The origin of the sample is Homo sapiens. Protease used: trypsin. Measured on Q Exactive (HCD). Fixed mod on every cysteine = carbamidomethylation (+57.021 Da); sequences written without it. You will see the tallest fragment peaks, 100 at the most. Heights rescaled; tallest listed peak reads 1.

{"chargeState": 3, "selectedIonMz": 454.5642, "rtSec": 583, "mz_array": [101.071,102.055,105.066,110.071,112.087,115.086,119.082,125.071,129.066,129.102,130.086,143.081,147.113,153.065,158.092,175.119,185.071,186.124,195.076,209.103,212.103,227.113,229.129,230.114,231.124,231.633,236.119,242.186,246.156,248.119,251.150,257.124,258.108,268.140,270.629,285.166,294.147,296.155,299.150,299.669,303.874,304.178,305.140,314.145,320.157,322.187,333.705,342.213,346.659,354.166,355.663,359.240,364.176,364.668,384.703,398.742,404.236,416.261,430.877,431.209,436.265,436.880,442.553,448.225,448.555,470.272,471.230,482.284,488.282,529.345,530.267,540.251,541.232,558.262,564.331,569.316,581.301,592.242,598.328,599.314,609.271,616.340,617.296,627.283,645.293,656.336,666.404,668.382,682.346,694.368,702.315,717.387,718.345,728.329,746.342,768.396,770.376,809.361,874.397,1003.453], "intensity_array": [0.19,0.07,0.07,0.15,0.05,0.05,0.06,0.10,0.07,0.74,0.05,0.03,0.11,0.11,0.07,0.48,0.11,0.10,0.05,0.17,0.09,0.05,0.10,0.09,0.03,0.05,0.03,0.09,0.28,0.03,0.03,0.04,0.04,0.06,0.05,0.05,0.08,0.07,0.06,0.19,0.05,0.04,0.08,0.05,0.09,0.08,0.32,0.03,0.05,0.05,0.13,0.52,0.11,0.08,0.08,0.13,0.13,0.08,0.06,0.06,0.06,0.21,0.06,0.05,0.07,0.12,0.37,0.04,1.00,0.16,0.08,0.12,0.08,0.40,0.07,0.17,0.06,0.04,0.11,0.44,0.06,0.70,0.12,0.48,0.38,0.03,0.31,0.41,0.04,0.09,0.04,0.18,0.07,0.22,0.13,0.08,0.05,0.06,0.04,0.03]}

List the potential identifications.
QRADSSTQELAR, 99%

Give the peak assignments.
101.07 → a1
102.06 → imm E
112.09 → imm R-17
158.09 → y1-17
175.12 → y1
212.10 → internal TQ-18
227.11 → b4-18^2+
229.13 → y2-17
230.11 → internal TQ
236.12 → b4^2+
246.16 → y2
258.11 → internal QE
268.14 → b2-17
270.63 → b5-18^2+
285.17 → b2
299.67 → y5-18^2+
314.15 → b6-18^2+
342.21 → y3-17
359.24 → y3
364.67 → b7-18^2+
448.56 → precursor-18^3+
470.27 → y4-18
471.23 → b4
488.28 → y4
530.27 → a5
540.25 → b5-18
541.23 → b5-17
558.26 → b5
598.33 → y5-18
599.31 → y5-17
616.34 → y5
617.30 → a6
627.28 → b6-18
645.29 → b6
717.39 → y6
718.35 → a7
728.33 → b7-18
746.34 → b7
874.40 → b8

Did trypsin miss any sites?
1, located after R2.

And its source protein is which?
Synaptopodin 2-like protein (SYNPO2L, Q9H987), residues 396 to 407.

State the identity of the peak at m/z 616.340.
The ion at m/z 616.340 is y5, corresponding to the last 5 residues (QELAR), charge 1+.